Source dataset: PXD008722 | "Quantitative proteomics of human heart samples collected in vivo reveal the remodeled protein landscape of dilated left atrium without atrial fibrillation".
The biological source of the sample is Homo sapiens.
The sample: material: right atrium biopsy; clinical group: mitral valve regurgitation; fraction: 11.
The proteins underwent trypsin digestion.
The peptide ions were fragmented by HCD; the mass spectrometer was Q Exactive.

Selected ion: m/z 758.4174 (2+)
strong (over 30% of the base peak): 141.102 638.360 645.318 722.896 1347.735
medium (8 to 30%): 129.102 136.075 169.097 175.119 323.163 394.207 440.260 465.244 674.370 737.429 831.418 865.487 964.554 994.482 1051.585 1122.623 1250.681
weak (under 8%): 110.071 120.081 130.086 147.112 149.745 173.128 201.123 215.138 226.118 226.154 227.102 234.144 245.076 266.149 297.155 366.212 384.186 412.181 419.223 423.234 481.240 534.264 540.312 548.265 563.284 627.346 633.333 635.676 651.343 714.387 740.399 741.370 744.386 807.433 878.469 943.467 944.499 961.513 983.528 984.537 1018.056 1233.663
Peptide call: APPQASVQVPTPPAR
Posterior probability: 99%
Mods: none
Molecular formula: C67H110N20O20
Calculated mass: 1514.8205 Da
Mass error: -0.2 ppm
Cleavages seen: 11 of 14
From protein: Alpha-protein kinase 3 (ALPK3, Q96L96)
Protein positions: 516-530
Organism: Homo sapiens
Observed mass: 1514.820 Da
Order taken from the database: P10-T11, P12-A14
Peak labels: 175.119 y1, 440.260 y4, 638.360 y6, 737.429 y7, 865.487 y8, 964.554 y9, 1051.585 y10, 1122.623 y11, 1250.681 y12, 1347.735 y13, 674.370 y13 2+, 722.896 y14 2+, 169.097 b2, 266.149 b3, 394.207 b4, 465.244 b5, 651.343 b7, 878.469 b9, 423.234 y4-NH3, 1233.663 y12-NH3, 714.387 y14-NH3 2+, 534.264 b6-H2O, 633.333 b7-H2O, 141.102 a2, 366.212 a4, 226.118 internal-PQ, 297.155 internal-PQA, 384.186 internal-PQAS, 481.240 internal-PPQAS